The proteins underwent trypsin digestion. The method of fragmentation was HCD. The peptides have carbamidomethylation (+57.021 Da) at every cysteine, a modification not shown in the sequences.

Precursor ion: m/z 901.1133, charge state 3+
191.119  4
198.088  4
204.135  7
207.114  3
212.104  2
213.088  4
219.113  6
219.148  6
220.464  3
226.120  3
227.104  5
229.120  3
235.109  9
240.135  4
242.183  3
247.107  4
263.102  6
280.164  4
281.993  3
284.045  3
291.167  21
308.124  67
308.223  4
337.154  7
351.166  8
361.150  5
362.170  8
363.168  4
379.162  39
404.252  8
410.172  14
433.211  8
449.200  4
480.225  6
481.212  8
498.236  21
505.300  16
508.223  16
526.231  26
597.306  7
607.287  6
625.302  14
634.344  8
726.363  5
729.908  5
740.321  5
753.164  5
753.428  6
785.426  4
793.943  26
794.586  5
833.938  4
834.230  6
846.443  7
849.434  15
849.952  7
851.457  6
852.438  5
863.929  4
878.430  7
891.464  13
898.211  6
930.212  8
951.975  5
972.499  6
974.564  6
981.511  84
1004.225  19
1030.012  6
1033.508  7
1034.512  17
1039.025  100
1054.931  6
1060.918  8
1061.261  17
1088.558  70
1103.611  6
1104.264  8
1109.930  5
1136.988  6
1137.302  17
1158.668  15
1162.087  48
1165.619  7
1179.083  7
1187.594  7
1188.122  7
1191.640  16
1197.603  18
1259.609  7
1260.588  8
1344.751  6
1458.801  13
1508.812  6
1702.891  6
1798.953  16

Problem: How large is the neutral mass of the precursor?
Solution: Neutral mass = 3 × (m/z − 1.00728) = 2700.318 Da.

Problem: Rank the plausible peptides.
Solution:
1) SGYAFVDYPDQNWAIRAIETLSGK (very strong)

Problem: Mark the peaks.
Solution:
| m/z | ion |
|---|---|
| 204.135 | y2 |
| 291.167 | y3 |
| 404.252 | y4 |
| 505.300 | y5 |
| 634.344 | y6 |
| 974.564 | y9 |
| 1344.751 | y12 |
| 1458.801 | y13 |
| 729.908 | y13(2+) |
| 793.943 | y14(2+) |
| 851.457 | y15(2+) |
| 1798.953 | y16 |
| 981.511 | y17(2+) |
| 1039.025 | y18(2+) |
| 1088.558 | y19(2+) |
| 1162.087 | y20(2+) |
| 1197.603 | y21(2+) |
| 308.124 | b3 |
| 379.162 | b4 |
| 526.231 | b5 |
| 625.302 | b6 |
| 740.321 | b7 |
| 1034.512 | b18(2+) |
| 785.426 | y14-17(2+) |
| 891.464 | y16-17(2+) |
| 972.499 | y17-18(2+) |
| 1030.012 | y18-18(2+) |
| 361.150 | b4-18 |
| 508.223 | b5-18 |
| 607.287 | b6-18 |
| 351.166 | a4 |
| 498.236 | a5 |
| 597.306 | a6 |
| 191.119 | int AF-28 |
| 207.114 | int YA-28 |
| 213.088 | int PD |
| 219.113 | int AF |
| 235.109 | int YA |
| 362.170 | int FVD |
| 433.211 | int AFVD |

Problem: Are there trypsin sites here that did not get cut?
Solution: Number missed: 1, directly after R16.

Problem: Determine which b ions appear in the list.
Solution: b3, b4, b5, b6, b7 and b18.

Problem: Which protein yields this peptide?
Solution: Insulin-like growth factor 2 mRNA-binding protein 2 (IGF2BP2, Q9Y6M1), residues 38 to 61.

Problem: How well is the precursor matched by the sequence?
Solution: Calculation gives m/z 901.1134, hence an error of -0.1 ppm.